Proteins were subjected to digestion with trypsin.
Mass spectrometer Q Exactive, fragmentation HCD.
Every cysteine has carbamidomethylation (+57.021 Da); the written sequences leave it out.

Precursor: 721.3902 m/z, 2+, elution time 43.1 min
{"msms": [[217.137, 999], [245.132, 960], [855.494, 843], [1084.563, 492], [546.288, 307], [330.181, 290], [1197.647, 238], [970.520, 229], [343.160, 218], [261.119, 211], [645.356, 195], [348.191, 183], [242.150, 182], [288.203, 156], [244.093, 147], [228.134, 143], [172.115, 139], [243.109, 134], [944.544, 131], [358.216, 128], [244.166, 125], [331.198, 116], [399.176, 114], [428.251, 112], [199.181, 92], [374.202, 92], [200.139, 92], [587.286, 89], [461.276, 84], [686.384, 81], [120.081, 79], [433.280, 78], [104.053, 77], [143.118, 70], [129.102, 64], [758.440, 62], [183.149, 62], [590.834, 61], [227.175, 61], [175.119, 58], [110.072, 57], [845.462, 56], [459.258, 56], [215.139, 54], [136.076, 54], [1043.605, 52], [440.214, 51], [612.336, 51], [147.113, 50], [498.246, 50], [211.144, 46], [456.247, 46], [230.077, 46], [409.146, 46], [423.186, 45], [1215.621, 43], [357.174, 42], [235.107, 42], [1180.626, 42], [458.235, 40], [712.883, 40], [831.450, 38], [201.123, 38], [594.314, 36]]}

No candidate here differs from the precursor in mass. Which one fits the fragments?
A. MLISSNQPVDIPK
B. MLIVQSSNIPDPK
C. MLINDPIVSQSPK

C, sequence MLINDPIVSQSPK. Matched b and y fragment ions: 7 for A, 7 for B and 15 for C.

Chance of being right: 0.99
Annotated peaks: 147.113 y1 +K, 244.166 y2 +P, 331.198 y3 +S, 459.258 y4 +Q, 546.288 y5 +S, 645.356 y6 +V, 758.440 y7 +I, 855.494 y8 +P, 428.251 y8^2, 970.520 y9 +D, 1084.563 y10 +N, 1197.647 y11 +I, 245.132 b2 +ML, 358.216 b3 +I, 587.286 b5 +ND, 129.102 y1-H2O, 217.137 a2, 183.149 internal PI-CO, 199.181 internal LI-CO, 200.139 internal IN-CO, 211.144 internal PI, 227.175 internal LI, 228.134 internal IN, 230.077 internal ND, 343.160 internal IND, 440.214 internal INDP, 456.247 internal LIND, 612.336 internal PIVSQS, 104.053 immonium M